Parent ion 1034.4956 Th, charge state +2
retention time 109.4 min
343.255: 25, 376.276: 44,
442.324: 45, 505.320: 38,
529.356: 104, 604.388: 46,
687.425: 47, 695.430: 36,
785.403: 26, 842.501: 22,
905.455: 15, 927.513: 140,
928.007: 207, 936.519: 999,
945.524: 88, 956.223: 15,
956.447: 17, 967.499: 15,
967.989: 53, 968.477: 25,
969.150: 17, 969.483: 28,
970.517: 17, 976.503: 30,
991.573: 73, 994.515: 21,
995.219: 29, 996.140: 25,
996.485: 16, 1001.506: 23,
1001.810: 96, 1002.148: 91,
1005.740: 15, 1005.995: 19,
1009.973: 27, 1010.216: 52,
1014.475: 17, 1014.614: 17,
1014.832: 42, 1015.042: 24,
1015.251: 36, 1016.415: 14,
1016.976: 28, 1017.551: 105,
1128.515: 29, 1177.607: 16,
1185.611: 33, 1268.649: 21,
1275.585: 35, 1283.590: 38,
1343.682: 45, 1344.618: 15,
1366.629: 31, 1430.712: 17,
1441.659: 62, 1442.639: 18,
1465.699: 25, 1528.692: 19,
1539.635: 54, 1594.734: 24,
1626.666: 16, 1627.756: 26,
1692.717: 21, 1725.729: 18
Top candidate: [+229.1629]-IVSPS[+79.9663]FNNDT[+79.9663]VEK[+229.1629]
Chance of being right: 99%
PTMs: a TMT 6/10/11-plex tag on the N-terminus, phosphorylation on S5, phosphorylation on T10 and a TMT 6/10/11-plex tag on K13 | Elemental formula: C79[13C]8H142N18[15N]2O33P2 | Theoretical neutral mass: 2066.9732 Da | Share of listed intensity explained: 27% | Cleavages seen: 10 of 12 | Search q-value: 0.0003 | Protein: Histone-lysine N-methyltransferase, H3 lysine-4 specific (PF3D7_1221000, Q8I5K3) | Taxon: Plasmodium falciparum | Neutral mass: 2066.977 Da
Matched peaks: 376.276 y1+; 505.320 y2+; 604.388 y3+; 785.403 y4+; 1014.475 y6+; 1128.515 y7+; 1275.585 y8+; 1539.635 y10+; 1626.666 y11+; 1725.729 y12+; 343.255 b1+; 442.324 b2+; 529.356 b3+; 1283.590 b9+; 1692.717 b12+; 687.425 y4-H3PO4+; 1177.607 y8-H3PO4+; 1344.618 y9-H3PO4+; 1441.659 y10-H3PO4+; 1528.692 y11-H3PO4+; 1627.756 y12-H3PO4+; 695.430 b5-H3PO4+; 842.501 b6-H3PO4+; 1185.611 b9-H3PO4+; 1366.629 b10-H3PO4+; 1465.699 b11-H3PO4+; 1594.734 b12-H3PO4+

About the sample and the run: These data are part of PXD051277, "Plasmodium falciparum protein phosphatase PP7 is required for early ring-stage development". Derived from Plasmodium falciparum 3D7. Conditions of this sample: strain: 3D7 DiCre PP7-HA:loxP; material: schizonts (saponin-lysed parasite pellet); medium: RPMI 1640 with Albumax II in human erythrocytes; extract: SMOAC phosphopeptide enrichment, basic reversed-phase fractionation; tmt channels: vehicle (DMSO) vs rapamycin-induced PP7 disruption, 5 each; fraction: fraction 4. Digestion enzyme: trypsin. Fragmentation was carried out by CID, with Orbitrap Eclipse as the instrument.